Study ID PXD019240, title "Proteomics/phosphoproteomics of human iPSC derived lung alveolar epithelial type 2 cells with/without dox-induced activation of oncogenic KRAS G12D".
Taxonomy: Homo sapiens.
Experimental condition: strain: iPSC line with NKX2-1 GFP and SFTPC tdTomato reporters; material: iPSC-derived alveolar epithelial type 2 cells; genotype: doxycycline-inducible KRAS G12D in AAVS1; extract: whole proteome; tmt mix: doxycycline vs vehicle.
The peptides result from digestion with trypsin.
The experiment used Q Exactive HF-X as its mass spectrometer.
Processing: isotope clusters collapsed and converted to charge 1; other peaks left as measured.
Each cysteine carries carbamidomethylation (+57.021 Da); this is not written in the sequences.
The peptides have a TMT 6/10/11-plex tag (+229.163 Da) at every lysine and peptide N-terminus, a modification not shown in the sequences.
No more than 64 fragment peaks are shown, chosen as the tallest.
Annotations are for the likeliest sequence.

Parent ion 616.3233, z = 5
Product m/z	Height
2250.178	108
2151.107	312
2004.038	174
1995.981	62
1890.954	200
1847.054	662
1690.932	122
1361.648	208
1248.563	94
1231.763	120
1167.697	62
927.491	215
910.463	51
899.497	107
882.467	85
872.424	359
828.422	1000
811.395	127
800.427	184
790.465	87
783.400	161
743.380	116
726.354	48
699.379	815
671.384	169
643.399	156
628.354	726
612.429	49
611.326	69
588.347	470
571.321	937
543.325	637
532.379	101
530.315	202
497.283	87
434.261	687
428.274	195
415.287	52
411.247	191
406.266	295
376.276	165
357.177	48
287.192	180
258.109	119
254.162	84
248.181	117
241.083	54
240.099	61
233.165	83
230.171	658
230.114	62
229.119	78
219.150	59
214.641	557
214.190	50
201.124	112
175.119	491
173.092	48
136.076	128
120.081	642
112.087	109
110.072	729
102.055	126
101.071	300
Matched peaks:
ion	m/z
y1 +R	175.119
y3 +PR	428.274
y3^2+	214.641
y5 +AE	628.354
y6 +D	743.380
y7 +E	872.424
y11	1248.563
y12 +L	1361.648
y15 +GKD	1890.954
y16 +L	2004.038
y17 +F	2151.107
y18 +V	2250.178
b1 +G	287.192
b2 +F	434.261
b3 +H	571.321
b4 +Q	699.379
b5 +E	828.422
b6 +V	927.491
y3-NH3	411.247
y5-NH3	611.326
y6-NH3	726.354
b5-NH3	811.395
b6-NH3	910.463
a2	406.266
a3	543.325
a4	671.384
a5	800.427
a6	899.497
int(EV-CO)	201.124
int(EV)	229.119
int(QE-CO)	230.114
int(QE-H2O)	240.099
int(PR)	254.162
int(QE)	258.109
int(QEV)	357.177
int(GK)	415.287
int(GKD)	530.315
int(LGKD)	643.399
imm Q	101.071
imm E	102.055
imm H	110.072
imm R-NH3	112.087
imm F	120.081
intact tag	230.171
Call: GFHQEVFLGKDLGGFDEDAEPRR
Match probability: 0.99
Chemical formula: C132[13C]8H211N35[15N]2O41
Precursor error: +0.9 ppm
Intensity explained: 82%
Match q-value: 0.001
Protein: 45 kDa calcium-binding protein (SDF4, Q9BRK5)
Position in protein: 76-98
Species: Homo sapiens
Order taken from the database: G9-D11, G13-D16, A19-E20, P21-R22